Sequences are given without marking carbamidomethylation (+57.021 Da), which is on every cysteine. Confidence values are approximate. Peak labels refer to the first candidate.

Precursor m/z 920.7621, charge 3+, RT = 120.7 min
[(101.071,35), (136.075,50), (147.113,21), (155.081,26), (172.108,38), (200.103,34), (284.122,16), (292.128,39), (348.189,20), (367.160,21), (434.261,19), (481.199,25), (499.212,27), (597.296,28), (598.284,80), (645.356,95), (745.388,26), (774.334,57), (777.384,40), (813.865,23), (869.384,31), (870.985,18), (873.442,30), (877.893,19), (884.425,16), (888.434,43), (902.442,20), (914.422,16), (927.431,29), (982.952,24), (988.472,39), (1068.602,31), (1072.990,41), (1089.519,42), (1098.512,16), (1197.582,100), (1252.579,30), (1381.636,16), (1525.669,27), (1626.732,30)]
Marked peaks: 101.071 [a1], 136.075 [imm Y], 147.113 [y1], 172.108 [a2], 200.103 [b2], 284.122 [b3-NH3], 292.128 [int(YQ)], 434.261 [y4], 499.212 [b5-NH3], 597.296 [b6-H2O], 598.284 [b6-NH3], 813.865 [y15^2+], 869.384 [y16-NH3^2+], 873.442 [y8], 877.893 [y16^2+], 914.422 [prec-H2O^3+], 927.431 [y17^2+], 982.952 [y18-NH3^2+], 988.472 [y9], 1072.990 [y19^2+], 1089.519 [y10], 1252.579 [y11], 1381.636 [y12], 1525.669 [y14], 1626.732 [y15]
Match: QATTNVYQVQTGSEYTDTSNHSSLK with an M+1 precursor
Match probability: 90%
Modifications: none | Molecular formula: C115H179N33O46 | Matched intensity: 59% | Backbone bonds with an ion: 13 of 24 | Taxon: Homo sapiens | Measured neutral mass: 2759.264 Da (M+1 peak)

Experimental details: Sample origin: Homo sapiens. The sample: material: cell line; strain: TYKNUCP. Proteins were digested with trypsin. The method of fragmentation was HCD.